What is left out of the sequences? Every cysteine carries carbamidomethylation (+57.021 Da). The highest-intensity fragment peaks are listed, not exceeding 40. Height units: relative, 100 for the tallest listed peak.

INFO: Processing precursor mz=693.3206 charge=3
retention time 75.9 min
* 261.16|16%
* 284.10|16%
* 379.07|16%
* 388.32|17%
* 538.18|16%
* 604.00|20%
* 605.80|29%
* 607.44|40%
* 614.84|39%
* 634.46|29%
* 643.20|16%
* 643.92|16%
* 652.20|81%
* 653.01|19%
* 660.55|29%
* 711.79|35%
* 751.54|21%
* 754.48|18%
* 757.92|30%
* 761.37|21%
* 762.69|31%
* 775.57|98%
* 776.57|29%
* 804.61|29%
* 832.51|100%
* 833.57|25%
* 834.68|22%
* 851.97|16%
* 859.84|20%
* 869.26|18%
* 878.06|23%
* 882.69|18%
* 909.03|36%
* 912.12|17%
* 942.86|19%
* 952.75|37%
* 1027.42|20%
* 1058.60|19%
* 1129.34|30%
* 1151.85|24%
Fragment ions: y8 = 832.51, y7 = 775.57, b16²⁺ = 652.20, y5 = 607.44, b15-H2O²⁺ = 614.84, b22²⁺ = 952.75, y7 13C = 776.57, y8 13C = 833.57, b21-H2O²⁺ = 878.06, y12²⁺ = 604.00, y3-NH3 or y7²⁺ = 388.32
Potential peptides:
1. SGPGPTSGSGSTSSVGPADSVMR [tentative]
Measured neutral mass: 2076.940 Da

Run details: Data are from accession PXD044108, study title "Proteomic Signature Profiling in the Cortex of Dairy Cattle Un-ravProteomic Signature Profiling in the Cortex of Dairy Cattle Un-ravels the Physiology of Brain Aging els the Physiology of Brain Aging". Organism: Bos taurus. Conditions of this sample: material: brain cortex; health: healthy; treatment: adult (7-12 years). Digestion protease: trypsin. For these measurements the instrument was LTQ Orbitrap and fragmentation was done by CID. MS2 resolution: low (0.5 m/z tolerance).